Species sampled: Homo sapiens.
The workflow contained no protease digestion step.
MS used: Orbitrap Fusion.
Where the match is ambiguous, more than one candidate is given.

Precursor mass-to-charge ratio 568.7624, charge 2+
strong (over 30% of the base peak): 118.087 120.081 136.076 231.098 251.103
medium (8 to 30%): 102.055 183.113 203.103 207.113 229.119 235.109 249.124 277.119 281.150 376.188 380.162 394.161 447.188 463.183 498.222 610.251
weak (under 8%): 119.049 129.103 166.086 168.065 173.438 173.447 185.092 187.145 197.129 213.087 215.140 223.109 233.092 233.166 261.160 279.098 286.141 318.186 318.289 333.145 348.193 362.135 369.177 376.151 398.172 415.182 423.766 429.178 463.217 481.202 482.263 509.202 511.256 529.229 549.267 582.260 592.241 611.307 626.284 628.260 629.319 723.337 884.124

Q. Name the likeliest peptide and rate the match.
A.
1. TEYSFLDYV (very high)

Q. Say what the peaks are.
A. 118.087 y1; 281.150 y2; 231.098 b2; 394.161 b3; 628.260 b5; 213.087 b2-H2O; 376.151 b3-H2O; 463.183 b4-H2O; 610.251 b5-H2O; 723.337 b6-H2O; 203.103 a2; 207.113 internal SF-CO; 223.109 internal YS-CO; 229.119 internal LD; 233.092 internal YS-H2O; 233.166 internal FL-CO; 235.109 internal SF; 251.103 internal YS; 261.160 internal FL; 279.098 internal DY; 348.193 internal SFL; 376.188 internal FLD; 380.162 internal YSF-H2O; 398.172 internal YSF; 463.217 internal SFLD; 511.256 internal YSFL; 102.055 imm. E; 120.081 imm. F; 136.076 imm. Y

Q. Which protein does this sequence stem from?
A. Copine-1 (CPNE1, Q99829), residues 270 to 278.

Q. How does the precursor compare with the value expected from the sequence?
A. With a calculated m/z of 568.7610, the error comes to +2.5 ppm.